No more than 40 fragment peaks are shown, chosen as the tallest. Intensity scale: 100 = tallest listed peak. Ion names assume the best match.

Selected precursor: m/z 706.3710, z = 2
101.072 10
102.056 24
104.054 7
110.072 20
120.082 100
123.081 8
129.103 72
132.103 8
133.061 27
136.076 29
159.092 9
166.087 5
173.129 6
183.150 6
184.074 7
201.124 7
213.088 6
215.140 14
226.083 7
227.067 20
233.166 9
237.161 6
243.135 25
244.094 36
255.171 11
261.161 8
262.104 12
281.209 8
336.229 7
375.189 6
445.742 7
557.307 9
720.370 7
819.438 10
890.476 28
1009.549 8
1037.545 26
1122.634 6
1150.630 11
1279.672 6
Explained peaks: 102.056 -> Imm-E, 120.082 -> Imm-F, 133.061 -> y1, 136.076 -> Imm-Y, 215.140 -> int. LT, 233.166 -> int. FL-CO, 243.135 -> int. LE, 244.094 -> y2-H2O, 261.161 -> int. FL, 262.104 -> y2, 375.189 -> y3, 445.742 -> b8 2+, 557.307 -> b5, 720.370 -> b6, 819.438 -> b7, 890.476 -> b8, 1009.549 -> a9, 1037.545 -> b9, 1122.634 -> a10, 1150.630 -> b10, 1279.672 -> b11
Possible identities: {"ARLTDYVAFLEN": "99%"}
PTMs: none
Calculated monoisotopic mass: 1410.7143 Da
Precursor mass error: +9.3 ppm
Protein's organism: Mus musculus
Precursor neutral mass: 1410.727 Da
Residues the ladder does not order: A1-D5

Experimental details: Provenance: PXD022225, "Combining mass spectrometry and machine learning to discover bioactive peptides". The sample was taken from Mus musculus. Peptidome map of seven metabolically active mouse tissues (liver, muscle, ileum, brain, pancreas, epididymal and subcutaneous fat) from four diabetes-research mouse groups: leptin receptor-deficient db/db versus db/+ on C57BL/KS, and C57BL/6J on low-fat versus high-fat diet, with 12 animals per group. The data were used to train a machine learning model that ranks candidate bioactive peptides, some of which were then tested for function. Experimental condition: material: brain; strain: C57BL/KS; genotype: Lepr db/+; health: lean control; time: age 15 weeks. The peptides were not produced by a protease digestion step. Ion dissociation was performed by HCD.